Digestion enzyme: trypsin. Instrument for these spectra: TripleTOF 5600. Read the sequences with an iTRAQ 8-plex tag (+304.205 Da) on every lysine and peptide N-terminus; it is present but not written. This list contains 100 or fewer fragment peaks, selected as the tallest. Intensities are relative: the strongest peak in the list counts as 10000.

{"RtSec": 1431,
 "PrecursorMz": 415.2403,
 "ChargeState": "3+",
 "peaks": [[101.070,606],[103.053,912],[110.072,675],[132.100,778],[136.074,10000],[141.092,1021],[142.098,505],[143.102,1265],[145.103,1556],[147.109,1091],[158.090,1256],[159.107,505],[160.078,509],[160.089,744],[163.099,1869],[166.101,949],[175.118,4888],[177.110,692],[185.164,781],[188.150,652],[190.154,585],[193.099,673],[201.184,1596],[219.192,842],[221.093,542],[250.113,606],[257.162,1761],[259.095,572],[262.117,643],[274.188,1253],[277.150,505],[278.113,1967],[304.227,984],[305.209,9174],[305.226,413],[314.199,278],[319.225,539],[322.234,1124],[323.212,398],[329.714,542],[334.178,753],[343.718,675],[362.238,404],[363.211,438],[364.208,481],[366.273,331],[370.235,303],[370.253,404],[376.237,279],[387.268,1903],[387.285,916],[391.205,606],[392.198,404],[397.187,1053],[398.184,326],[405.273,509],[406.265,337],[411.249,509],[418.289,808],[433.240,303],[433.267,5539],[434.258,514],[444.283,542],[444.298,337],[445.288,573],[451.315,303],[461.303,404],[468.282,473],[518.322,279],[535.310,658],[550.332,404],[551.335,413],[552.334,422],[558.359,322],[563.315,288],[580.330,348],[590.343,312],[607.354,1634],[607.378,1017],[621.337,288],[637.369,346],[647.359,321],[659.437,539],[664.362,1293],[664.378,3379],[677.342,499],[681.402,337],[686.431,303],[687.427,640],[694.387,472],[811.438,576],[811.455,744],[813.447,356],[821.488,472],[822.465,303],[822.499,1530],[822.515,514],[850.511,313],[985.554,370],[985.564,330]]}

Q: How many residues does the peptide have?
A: Residues: 8.

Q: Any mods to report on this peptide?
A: Negative.

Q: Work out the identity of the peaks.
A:
* 175.118 = y1 +R
* 274.188 = y2 +V
* 387.268 = y3 +L
* 550.332 = y4 +Y
* 607.354 = y5 +G
* 664.378 = y6 +G
* 811.438 = y7 +F
* 433.267 = b1 +Q
* 580.330 = b2 +F
* 637.369 = b3 +G
* 694.387 = b4 +G
* 158.090 = y1-NH3
* 257.162 = y2-NH3
* 647.359 = y6-NH3
* 563.315 = b2-NH3
* 405.273 = a1
* 552.334 = a2
* 262.117 = int(FGG)
* 278.113 = int(GGY)
* 433.240 = int(GYLV)
* 101.070 = Imm-Q
* 136.074 = Imm-Y
* 305.209 = intact tag

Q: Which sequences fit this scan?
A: QFGGYLVR
Reliability: almost certain, 99%
Alternatives: none in contention

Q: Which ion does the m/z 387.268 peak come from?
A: Identity of m/z 387.268: y3 - the last 3 residues (LVR), charge 1+.

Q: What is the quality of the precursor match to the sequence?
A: Using the theoretical m/z of 415.2415, one obtains an error of -3.0 ppm.

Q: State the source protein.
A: Large ribosomal subunit protein uL18 (rpl18, A0A097QTI4), residues 167 to 174.

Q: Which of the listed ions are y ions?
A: y1, y2, y3, y4, y5, y6 and y7.